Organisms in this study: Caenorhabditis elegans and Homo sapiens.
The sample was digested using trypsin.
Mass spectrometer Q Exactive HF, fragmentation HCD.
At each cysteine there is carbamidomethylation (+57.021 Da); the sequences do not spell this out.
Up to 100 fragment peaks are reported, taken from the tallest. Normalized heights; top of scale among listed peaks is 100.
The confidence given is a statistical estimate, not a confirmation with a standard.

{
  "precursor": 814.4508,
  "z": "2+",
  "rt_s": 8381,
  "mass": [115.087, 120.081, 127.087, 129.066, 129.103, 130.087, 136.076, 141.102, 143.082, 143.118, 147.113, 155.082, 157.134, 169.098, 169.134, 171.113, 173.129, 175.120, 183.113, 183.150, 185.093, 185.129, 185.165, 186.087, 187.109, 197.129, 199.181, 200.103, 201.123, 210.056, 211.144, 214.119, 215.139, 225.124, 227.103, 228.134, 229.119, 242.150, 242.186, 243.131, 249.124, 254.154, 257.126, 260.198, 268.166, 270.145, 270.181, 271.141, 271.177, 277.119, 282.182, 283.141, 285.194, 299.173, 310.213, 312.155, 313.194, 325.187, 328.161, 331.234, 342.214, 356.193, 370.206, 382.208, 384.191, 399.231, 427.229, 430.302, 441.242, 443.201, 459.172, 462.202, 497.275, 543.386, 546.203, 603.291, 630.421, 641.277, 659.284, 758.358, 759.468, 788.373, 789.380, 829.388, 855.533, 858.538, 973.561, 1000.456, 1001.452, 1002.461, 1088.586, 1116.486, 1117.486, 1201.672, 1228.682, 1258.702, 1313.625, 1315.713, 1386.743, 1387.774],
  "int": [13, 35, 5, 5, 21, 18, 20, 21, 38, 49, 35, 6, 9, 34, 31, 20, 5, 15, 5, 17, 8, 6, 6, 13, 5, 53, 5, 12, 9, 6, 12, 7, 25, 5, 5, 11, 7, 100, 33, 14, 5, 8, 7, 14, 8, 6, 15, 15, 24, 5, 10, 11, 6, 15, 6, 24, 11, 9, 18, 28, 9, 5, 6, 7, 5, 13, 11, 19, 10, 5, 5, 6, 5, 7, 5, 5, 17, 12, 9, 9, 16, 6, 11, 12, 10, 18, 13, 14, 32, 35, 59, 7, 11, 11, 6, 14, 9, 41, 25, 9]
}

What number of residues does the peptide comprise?
Peptide length = 17 residues.

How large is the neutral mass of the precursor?
First m/z − 1.00728, then × 2: 1626.887 Da.

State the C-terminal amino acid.
That is lysine (K).

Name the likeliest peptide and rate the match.
- AAVAGGLN[+0.9840]DVESLVALK - confident, 99%

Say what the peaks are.
115.087 = a2, 129.103 = y1-H2O, 130.087 = y1-NH3, 143.082 = b2, 147.113 = y1, 186.087 = int. AGG, 228.134 = int. VAG, 242.150 = b3, 242.186 = y2-H2O, 260.198 = y2, 299.173 = int. AVAG, 331.234 = y3, 342.214 = a5, 370.206 = b5, 427.229 = b6, 430.302 = y4, 459.172 = int. N[+0.9840]DVE, 543.386 = y5, 630.421 = y6, 759.468 = y7, 858.538 = y8, 973.561 = y9, 1088.586 = y10, 1201.672 = y11, 1258.702 = y12, 1315.713 = y13, 1386.743 = y14

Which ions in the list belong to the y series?
y1, y2, y3, y4, y5, y6, y7, y8, y9, y10, y11, y12, y13 and y14.

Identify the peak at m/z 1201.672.
Assignment for m/z 1201.672: y11, i.e. the last 11 residues (LNDVESLVALK), charge 1+.

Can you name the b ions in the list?
b2, b3, b5 and b6.